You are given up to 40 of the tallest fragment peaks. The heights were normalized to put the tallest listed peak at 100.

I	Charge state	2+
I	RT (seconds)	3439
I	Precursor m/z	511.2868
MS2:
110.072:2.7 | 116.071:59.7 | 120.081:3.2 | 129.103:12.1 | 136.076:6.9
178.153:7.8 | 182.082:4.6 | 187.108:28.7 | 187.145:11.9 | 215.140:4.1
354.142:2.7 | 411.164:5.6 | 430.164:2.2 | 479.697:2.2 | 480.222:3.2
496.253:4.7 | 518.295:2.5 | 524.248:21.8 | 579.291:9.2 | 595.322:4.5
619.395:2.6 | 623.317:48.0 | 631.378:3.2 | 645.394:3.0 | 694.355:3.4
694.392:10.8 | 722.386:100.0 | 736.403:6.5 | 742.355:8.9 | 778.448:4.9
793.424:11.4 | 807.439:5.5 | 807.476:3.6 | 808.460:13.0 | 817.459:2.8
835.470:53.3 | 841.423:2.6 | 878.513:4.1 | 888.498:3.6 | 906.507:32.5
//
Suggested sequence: SEHGLVVIAP, probability 99%
PTMs: none
Mass error: -1.3 ppm
Matched intensity: 74%
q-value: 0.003
Ions assigned: 722.386: b7 | 116.071: y1 | 835.470: b8 | 623.317: b6 | 906.507: b9 | 187.108: y2 | 524.248: b5 | 694.392: a7 | 411.164: b4 | 496.253: a5 | 595.322: a6 | 878.513: a9 | 807.476: a8 | 888.498: b9-H2O | 817.459: b8-H2O | 110.072: imm. H | 354.142: b3

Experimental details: The sample material stems from Homo sapiens. Conditions of this sample: strain: HCT116; material: colon cancer cells. Which protease was used? None; the peptides were measured undigested. The instrument in this experiment was Orbitrap Fusion Lumos.